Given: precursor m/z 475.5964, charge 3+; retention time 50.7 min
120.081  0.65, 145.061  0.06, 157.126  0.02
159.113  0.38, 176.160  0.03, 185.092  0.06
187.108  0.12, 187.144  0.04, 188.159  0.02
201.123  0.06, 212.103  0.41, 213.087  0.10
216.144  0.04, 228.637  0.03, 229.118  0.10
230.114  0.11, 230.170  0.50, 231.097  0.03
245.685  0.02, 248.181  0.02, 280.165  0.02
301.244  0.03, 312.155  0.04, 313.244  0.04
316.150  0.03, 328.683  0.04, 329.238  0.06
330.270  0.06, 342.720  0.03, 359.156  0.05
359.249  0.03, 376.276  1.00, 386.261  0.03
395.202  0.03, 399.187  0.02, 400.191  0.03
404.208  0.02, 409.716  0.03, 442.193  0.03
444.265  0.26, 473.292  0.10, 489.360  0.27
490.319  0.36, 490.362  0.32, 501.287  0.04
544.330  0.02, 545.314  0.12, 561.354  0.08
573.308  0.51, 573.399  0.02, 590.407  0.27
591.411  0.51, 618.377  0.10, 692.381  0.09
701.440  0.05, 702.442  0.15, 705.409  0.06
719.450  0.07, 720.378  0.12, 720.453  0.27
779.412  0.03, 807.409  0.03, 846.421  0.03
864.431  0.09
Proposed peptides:
- [TMT6plex]-VDEFSGANK[TMT6plex]: very strong
Mods: a TMT 6/10/11-plex tag on the N-terminus and a TMT 6/10/11-plex tag on K9
Calculated mass: 1423.7713 Da
Intensity explained: 52%
Protein: Thioredoxin (TXN, O97508)
Residues: 86-94
Precursor neutral mass: 1423.767 Da
Order not fixed by the main ion series: none
Interpreted peaks: 120.081 imm F, 145.061 SG internal, 230.170 whole tag, 301.244 a1, 329.238 b1, 359.249 y1-17, 376.276 y1, 444.265 b2, 473.292 y2-17, 490.319 y2, 544.330 y3-17, 545.314 a3, 561.354 y3, 573.308 b3, 618.377 y4, 692.381 a4, 705.409 y5, 720.378 b4, 779.412 a5, 807.409 b5, 846.421 b6-18, 864.431 b6

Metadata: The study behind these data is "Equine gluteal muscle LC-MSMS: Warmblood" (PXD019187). Source organism: Equus caballus. Sample conditions: strain: Warmblood; material: gluteus medius muscle; mixed groups: myofibrillar myopathy and control horses in one TMT10 set; extract: RIPA buffer protein extract, tryptic peptides. Digestion was done with trypsin. The peptides were measured on Q Exactive HF.